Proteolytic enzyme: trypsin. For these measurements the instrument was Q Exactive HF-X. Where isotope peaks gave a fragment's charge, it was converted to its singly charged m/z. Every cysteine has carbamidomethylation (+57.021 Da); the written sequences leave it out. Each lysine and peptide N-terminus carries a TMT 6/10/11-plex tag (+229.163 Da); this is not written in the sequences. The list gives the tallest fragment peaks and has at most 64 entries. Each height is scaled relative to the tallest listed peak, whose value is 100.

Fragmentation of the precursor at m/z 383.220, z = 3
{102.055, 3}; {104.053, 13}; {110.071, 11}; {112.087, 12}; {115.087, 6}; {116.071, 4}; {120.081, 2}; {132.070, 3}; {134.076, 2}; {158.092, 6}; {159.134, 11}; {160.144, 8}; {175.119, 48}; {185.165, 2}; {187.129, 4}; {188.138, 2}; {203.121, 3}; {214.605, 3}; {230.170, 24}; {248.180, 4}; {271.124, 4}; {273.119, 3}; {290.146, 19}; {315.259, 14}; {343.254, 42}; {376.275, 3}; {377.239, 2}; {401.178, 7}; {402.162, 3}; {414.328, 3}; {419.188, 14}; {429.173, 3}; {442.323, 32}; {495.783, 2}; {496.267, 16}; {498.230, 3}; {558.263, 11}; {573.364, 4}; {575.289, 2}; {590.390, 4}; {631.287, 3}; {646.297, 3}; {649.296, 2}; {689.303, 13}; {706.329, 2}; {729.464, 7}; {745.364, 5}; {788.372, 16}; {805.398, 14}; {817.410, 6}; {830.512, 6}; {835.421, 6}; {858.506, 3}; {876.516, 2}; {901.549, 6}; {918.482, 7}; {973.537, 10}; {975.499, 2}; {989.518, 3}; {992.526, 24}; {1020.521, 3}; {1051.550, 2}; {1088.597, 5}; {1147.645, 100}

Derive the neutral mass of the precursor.
Neutral mass = 3 × (m/z − 1.00728) = 1146.638 Da.

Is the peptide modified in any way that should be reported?
No, there is none to report.

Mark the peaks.
immonium E (102.055) | immonium M (104.053) | immonium R-NH3 (112.087) | y1-NH3 (158.092) | y1 (175.119) | whole tag (230.170) | y2-NH3 (273.119) | y2 (290.146) | a1 (315.259) | b1 (343.254) | y3-H2O (401.178) | y3-NH3 (402.162) | a2 (414.328) | y3 (419.188) | b2 (442.323) | y4-NH3 (558.263) | b3 (573.364) | y4 (575.289) | y5-NH3 (689.303) | y5 (706.329) | b4 (729.464) | y6-NH3 (788.372) | y6 (805.398) | a5 (830.512) | b5 (858.506) | b6 (973.537) | prec (1147.645)

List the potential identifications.
IVMREDR (0.99)

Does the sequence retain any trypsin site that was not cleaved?
1, C-terminal to R4.

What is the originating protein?
Coagulation factor XIII A chain (F13A1, P00488), residues 135 to 141.

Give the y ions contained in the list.
y1, y2, y3, y4, y5 and y6.